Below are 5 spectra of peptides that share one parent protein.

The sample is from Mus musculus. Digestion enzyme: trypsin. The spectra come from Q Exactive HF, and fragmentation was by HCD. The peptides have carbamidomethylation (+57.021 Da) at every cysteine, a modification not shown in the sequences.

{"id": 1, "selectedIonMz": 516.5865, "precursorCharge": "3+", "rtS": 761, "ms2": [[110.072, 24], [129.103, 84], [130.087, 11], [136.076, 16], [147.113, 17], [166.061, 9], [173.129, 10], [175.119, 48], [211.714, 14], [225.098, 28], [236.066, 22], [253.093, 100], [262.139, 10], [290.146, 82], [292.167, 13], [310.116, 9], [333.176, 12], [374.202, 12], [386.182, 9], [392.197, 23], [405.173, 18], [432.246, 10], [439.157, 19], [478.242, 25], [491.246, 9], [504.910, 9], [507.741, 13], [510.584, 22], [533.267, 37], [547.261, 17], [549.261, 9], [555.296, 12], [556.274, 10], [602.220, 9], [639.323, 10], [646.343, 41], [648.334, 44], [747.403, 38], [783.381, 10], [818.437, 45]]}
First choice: DHGEYKATLKDDR, firm
Assignments: 110.072 (H immonium), 136.076 (Y immonium), 175.119 (y1), 225.098 (a2), 253.093 (b2), 290.146 (y2), 292.167 (int. YK), 310.116 (b3), 374.202 (y6++), 405.173 (y3), 439.157 (b4), 478.242 (y12+++), 510.584 (precursor-H2O+++), 533.267 (y4), 555.296 (y9++), 602.220 (b5), 639.323 (y11-H2O++), 648.334 (y11++), 747.403 (y6), 818.437 (y7)

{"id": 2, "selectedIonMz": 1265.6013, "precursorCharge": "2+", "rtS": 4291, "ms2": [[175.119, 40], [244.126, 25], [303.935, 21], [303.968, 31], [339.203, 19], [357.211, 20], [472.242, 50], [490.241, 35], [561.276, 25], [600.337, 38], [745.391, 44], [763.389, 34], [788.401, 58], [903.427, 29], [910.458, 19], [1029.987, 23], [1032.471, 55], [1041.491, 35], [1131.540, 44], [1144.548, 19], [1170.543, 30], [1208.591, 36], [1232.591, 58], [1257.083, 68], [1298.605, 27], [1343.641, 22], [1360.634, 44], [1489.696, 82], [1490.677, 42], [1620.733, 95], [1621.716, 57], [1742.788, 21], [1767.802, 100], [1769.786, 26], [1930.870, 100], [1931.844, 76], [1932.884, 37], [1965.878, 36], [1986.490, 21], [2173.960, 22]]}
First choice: DKLDKYFMEQTVEDNLAWER, firm
Assignments: 175.119 (y1), 244.126 (b2), 339.203 (b3-H2O), 357.211 (b3), 472.242 (b4), 490.241 (y3), 561.276 (y4), 600.337 (b5), 745.391 (b6-H2O), 763.389 (b6), 788.401 (y6), 903.427 (y7), 910.458 (b7), 1029.987 (y16++), 1032.471 (y8), 1041.491 (b8), 1131.540 (y9), 1170.543 (b9), 1232.591 (y10), 1257.083 (precursor-NH3++), 1298.605 (b10), 1343.641 (y11-NH3), 1360.634 (y11), 1489.696 (y12), 1620.733 (y13), 1742.788 (b14), 1767.802 (y14), 1930.870 (y15), 2173.960 (y17)

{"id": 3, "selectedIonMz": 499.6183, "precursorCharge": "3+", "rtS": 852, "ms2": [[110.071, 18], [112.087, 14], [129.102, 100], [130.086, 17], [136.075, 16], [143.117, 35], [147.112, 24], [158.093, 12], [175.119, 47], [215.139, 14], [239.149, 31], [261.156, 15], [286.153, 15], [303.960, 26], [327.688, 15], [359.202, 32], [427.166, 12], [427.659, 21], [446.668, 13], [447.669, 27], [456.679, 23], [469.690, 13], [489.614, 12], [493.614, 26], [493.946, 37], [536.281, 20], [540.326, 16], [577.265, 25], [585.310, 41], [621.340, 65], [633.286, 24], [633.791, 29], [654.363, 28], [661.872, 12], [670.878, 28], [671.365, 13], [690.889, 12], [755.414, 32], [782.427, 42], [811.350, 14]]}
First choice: VRAVNNAGISRPSR, firm
Assignments: 112.087 (R-NH3 immonium), 158.093 (y1-NH3), 175.119 (y1), 239.149 (b2-NH3), 327.688 (b6++), 359.202 (y3), 493.614 (precursor-H2O+++), 493.946 (precursor-NH3+++), 536.281 (y10++), 540.326 (b5), 585.310 (y5-NH3), 621.340 (y12++), 654.363 (b6), 661.872 (b13++), 755.414 (y7-NH3), 782.427 (b8)

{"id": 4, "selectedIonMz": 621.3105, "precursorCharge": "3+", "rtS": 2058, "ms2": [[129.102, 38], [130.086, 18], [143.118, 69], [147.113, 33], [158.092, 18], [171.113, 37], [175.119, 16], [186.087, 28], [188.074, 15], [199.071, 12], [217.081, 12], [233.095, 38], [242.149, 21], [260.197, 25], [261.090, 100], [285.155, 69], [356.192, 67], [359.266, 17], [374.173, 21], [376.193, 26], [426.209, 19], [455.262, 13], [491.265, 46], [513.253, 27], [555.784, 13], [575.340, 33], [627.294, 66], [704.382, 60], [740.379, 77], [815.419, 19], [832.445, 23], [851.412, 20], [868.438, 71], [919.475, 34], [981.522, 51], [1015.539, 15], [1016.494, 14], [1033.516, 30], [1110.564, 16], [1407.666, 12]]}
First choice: AVNAVGTSENSQESEVIK, firm
Assignments: 129.102 (y1-H2O), 130.086 (y1-NH3), 143.118 (a2), 147.113 (y1), 158.092 (int. NA-CO), 171.113 (b2), 186.087 (int. NA), 199.071 (int. SE-H2O), 217.081 (int. SE), 260.197 (y2), 285.155 (b3), 356.192 (b4), 359.266 (y3), 455.262 (b5), 575.340 (y5), 704.382 (y6), 815.419 (y7-NH3), 832.445 (y7), 919.475 (y8), 1016.494 (y9-NH3), 1033.516 (y9), 1407.666 (y13)

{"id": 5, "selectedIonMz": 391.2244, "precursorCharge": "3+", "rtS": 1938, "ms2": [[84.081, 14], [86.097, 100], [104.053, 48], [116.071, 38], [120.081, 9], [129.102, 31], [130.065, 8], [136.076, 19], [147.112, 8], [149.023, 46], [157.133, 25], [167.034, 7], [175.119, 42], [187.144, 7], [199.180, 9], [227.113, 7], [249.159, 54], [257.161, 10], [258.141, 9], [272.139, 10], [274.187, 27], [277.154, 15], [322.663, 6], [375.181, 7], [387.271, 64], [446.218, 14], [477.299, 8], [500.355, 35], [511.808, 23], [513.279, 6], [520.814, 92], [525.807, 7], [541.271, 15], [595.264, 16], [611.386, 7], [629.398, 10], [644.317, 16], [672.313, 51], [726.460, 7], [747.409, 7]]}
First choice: MSRAPEILVR, firm
Assignments: 86.097 (L/I immonium), 104.053 (M immonium), 175.119 (y1), 257.161 (y2-NH3), 272.139 (b5++), 274.187 (y2), 375.181 (b3), 387.271 (y3), 446.218 (b4), 477.299 (y8++), 500.355 (y4), 511.808 (y9-H2O++), 520.814 (y9++), 611.386 (y5-H2O), 629.398 (y5), 644.317 (a6), 672.313 (b6)

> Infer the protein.
Myomesin 2 (Myom2, Q14BI5).

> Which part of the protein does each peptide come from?
DKLDKYFMEQTVEDNLAWER (124-143), MSRAPEILVR (150-159), VRAVNNAGISRPSR (457-470), AVNAVGTSENSQESEVIK (686-703), DHGEYKATLKDDR (1194-1206).

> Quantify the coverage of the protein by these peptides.
Coverage 5% (75/1463 residues).